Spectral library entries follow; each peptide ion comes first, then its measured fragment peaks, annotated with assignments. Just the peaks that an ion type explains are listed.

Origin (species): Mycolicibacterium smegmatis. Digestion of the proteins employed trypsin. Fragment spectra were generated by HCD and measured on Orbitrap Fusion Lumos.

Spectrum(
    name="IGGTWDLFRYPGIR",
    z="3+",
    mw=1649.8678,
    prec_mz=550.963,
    ms2=[(136.075, 2, "immonium Y"), (171.112, 6, "b(2)+"), (175.118, 4, "y(1)+"), (228.133, 2, "b(3)+"), (442.276, 3, "y(4)+"), (511.298, 15, "y(8)++"), (568.812, 4, "y(9)++"), (661.851, 10, "y(10)++"), (740.885, 32, "y(12)++"), (769.396, 100, "y(13)++"), (1119.589, 1, "y(9)-NH3+"), (1363.680, 2, "b(12)+")]
)
ID confidence: 99%

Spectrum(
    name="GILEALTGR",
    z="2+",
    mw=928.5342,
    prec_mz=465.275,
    ms2=[(143.117, 61, "a(2)+"), (171.112, 23, "b(2)+"), (333.187, 31, "y(3)+"), (446.268, 32, "y(4)+"), (517.305, 100, "y(5)+"), (646.347, 60, "y(6)+"), (759.432, 50, "y(7)+")]
)
ID confidence: 99%

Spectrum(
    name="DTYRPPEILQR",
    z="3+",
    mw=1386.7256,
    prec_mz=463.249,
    ms2=[(136.075, 16, "immonium Y"), (175.118, 17, "y(1)+"), (189.086, 32, "a(2)+"), (208.634, 5, "y(3)++"), (217.081, 14, "b(2)+"), (303.176, 9, "y(2)+"), (320.170, 8, "int. YR"), (416.260, 18, "y(3)+"), (504.799, 29, "y(8)++"), (529.342, 24, "y(4)+"), (586.330, 100, "y(9)++"), (636.854, 13, "y(10)++"), (755.437, 6, "y(6)+"), (852.490, 27, "y(7)+")]
)
ID confidence: 99%

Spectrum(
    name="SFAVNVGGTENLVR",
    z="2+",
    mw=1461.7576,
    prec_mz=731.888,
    ms2=[(175.118, 11, "y(1)+"), (207.112, 18, "a(2)+"), (214.117, 9, "int. VN"), (228.133, 5, "int. NL"), (235.106, 24, "b(2)+"), (285.155, 8, "int. AVN"), (306.143, 53, "b(3)+"), (377.217, 7, "a(4)+"), (405.211, 9, "b(4)+"), (502.227, 10, "b(5)-NH3+"), (618.323, 9, "b(6)+"), (788.422, 13, "y(7)+"), (845.443, 100, "y(8)+"), (944.510, 25, "y(9)+"), (1058.552, 36, "y(10)+"), (1157.616, 6, "y(11)+")]
)
ID confidence: 99%